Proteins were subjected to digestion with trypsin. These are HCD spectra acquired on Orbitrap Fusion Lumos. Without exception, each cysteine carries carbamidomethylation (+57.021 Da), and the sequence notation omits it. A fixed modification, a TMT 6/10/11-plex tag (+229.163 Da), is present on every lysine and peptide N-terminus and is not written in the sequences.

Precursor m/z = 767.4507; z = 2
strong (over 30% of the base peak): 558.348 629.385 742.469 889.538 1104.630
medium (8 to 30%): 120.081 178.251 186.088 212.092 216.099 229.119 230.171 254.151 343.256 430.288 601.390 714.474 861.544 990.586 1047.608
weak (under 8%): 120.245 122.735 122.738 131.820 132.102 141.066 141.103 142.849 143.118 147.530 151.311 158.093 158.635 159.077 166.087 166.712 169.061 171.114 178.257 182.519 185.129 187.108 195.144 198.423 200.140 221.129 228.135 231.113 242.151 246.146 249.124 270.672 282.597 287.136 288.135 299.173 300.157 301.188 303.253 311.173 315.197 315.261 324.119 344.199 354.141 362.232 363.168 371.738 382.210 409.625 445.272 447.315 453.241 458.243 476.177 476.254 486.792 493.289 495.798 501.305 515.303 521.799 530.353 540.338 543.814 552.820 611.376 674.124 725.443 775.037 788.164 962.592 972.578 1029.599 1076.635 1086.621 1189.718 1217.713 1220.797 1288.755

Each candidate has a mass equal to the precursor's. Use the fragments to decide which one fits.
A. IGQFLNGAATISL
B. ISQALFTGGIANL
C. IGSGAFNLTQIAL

The answer is B. Series b and y, matched ions: 2 for A, 13 for B and 2 for C.

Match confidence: high, 99%
Identified fragments: 742.47 b5, 629.39 b4, 1104.63 b9, 889.54 b6, 558.35 b3, 120.08 imm(F), 1047.61 b8, 990.59 b7, 230.17 intact tag, 343.26 b1, 714.47 a5, 601.39 a4, 861.54 a6, 186.09 int AN, 229.12 y2-NH3, 216.10 int SQ, 430.29 b2, 315.26 a1, 143.12 int GI-CO, 1076.64 a9, 530.35 a3, 246.15 y2, 1029.60 b8-H2O, 1217.71 b10, 228.14 y2-H2O, 231.11 int FT-H2O, 159.08 int TG, 540.34 b3-H2O, 1189.72 a10, 141.07 int TG-H2O, 1086.62 b9-H2O, 962.59 a7, 972.58 b7-H2O, 171.11 int GI, 299.17 y3-H2O, 300.16 y3-NH3, 725.44 b5-NH3, 221.13 int FT-CO, 249.12 int FT, 1288.76 b11, 611.38 b4-H2O, 363.17 int FTGG, 185.13 int AL, 287.14 int SQA, 132.10 y1, 242.15 int GIA, 158.09 int AN-CO